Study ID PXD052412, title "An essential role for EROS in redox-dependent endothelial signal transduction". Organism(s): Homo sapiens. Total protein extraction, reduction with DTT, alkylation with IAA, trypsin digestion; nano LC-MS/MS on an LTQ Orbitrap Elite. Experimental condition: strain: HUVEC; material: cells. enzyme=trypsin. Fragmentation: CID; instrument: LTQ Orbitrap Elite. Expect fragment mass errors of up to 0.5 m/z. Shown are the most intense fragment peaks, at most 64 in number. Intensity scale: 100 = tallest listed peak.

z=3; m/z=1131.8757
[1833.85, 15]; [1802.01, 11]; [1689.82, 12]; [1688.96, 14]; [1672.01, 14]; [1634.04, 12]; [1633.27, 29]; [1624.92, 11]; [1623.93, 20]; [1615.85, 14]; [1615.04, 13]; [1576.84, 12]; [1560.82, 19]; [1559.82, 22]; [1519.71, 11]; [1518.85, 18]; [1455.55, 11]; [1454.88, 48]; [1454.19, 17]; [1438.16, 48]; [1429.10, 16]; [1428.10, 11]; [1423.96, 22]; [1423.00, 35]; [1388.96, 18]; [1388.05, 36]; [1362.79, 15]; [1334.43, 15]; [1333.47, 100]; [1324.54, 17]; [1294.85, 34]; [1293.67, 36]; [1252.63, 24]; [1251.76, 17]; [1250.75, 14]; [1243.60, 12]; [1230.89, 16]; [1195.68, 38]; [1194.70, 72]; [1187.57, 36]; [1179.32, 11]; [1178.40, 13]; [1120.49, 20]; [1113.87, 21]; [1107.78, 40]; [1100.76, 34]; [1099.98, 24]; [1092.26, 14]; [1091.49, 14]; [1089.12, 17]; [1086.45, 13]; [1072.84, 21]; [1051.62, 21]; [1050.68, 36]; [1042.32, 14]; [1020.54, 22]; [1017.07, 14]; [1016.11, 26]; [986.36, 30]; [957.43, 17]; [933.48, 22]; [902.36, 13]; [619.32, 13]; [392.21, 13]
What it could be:
1. KDIENQYETQITQIEHEVSSSGQEVQSSAK selected as M+1 | 0.70
2. KDIENQYETQ[Deamidated]ITQIEHEVSSSGQEVQSSAK | 0.05
Precursor neutral mass: 3392.605 Da (M+1 peak)
Identified fragments for the leading candidate:
- 1333.47: y24 2+
- 1194.70: y12
- 1107.78: y11
- 1195.68: y12 isotope
- 1050.68: b17 2+
- 1388.05: b24 2+
- 1293.67: y13
- 1294.85: y13 isotope
- 986.36: b16 2+
- 1016.11: y19 2+
- 1099.98: b18 2+
- 1559.82: y15
- 933.48: y9
- 1020.54: y10 or b8
- 1072.84: y20 2+
- 1623.93: b29 2+ or y29-H2O 2+
- 1560.82: y15 isotope
- 1518.85: y27 2+
- 1089.12: y29 3+
- 1251.76: y23 2+
- 1454.19: y26 2+
- 1230.89: b21 2+
- 1362.79: b11
- 1833.85: b15
- 1688.96: y16
- 1615.04: b29-H2O 2+
- 619.32: y6
- 392.21: y4
- 1689.82: y16 isotope
- 1802.01: y17